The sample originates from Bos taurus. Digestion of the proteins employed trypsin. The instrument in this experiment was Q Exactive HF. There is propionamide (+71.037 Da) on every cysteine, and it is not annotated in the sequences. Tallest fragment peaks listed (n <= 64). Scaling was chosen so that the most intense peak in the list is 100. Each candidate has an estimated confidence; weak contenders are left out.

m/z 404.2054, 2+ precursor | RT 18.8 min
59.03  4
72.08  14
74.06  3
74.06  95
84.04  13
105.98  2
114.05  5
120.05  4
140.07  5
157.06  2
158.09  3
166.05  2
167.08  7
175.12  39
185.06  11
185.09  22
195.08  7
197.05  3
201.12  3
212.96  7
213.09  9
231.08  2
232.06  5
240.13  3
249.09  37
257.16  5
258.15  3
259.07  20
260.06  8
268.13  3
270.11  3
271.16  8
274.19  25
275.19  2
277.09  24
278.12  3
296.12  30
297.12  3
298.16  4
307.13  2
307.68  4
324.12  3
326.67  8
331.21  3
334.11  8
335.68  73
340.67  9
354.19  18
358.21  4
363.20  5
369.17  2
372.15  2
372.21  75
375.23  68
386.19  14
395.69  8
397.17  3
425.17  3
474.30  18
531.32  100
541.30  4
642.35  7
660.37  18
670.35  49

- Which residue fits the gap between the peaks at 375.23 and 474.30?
  Taking the difference yields 99.07, in agreement with valine (V), residue mass 99.07.

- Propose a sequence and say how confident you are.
  #1 M[Oxidation]EGVTVR: 99%

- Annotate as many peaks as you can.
  - immonium V, 72.08
- immonium T, 74.06
- immonium E-18, 84.04
- a1, 120.05
- y1-17, 158.09
- y1, 175.12
- int. VT, 201.12
- b2-64, 213.09
- int. GVT-18, 240.13
- a2, 249.09
- y2-17, 257.16
- int. GVT, 258.15
- b2-18, 259.07
- b3-64, 270.11
- y2, 274.19
- b2, 277.09
- b3, 334.11
- y3-17, 358.21
- p-64^2, 372.21
- y3, 375.23
- p-17^2, 395.69
- y4, 474.30
- y5, 531.32
- y6-18, 642.35
- y6, 660.37

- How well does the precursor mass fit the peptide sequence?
  That is an error of +0.8 ppm, since the calculated m/z is 404.2051.

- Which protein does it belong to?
  Glycine amidinotransferase, mitochondrial (GATM, Q2HJ74), residues 136 to 142 (shared; other genes: 1).